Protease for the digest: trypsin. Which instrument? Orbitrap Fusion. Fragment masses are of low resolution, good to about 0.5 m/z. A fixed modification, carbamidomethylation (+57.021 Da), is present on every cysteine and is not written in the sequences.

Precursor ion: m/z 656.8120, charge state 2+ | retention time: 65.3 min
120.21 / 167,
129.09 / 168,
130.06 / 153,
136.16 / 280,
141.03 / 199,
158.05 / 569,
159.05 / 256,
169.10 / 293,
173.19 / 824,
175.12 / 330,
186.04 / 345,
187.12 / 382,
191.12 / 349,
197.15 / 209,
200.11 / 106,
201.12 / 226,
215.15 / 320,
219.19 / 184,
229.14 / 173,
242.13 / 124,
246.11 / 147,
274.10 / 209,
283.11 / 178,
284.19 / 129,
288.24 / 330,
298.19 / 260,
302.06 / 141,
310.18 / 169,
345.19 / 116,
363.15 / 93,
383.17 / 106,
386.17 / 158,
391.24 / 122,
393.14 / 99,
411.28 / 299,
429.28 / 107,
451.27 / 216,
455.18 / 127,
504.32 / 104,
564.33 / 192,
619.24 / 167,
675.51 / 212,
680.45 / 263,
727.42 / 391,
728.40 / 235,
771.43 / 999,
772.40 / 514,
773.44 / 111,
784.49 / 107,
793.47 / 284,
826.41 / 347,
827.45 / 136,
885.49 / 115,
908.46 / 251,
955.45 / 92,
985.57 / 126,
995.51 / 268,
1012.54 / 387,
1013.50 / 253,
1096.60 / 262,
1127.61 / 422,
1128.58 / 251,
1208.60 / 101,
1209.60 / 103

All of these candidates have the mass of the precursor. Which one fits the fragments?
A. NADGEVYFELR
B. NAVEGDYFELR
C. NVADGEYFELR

A = NADGEVYFELR.

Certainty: near certain
Peak assignments: y1 (175.12), y2 (288.24), y4 (564.33), y5 (727.42), y6 (826.41), y7 (955.45), y8 (1012.54), y9 (1127.61), b2 (186.04), y8-NH3 (995.51), b2-NH3 (169.10), b3-H2O (283.11), a2 (158.05), imm F (120.21), imm Y (136.16), y5 iso1 (728.40), y6 iso1 (827.45), y8 iso1 (1013.50), y9 iso1 (1128.58)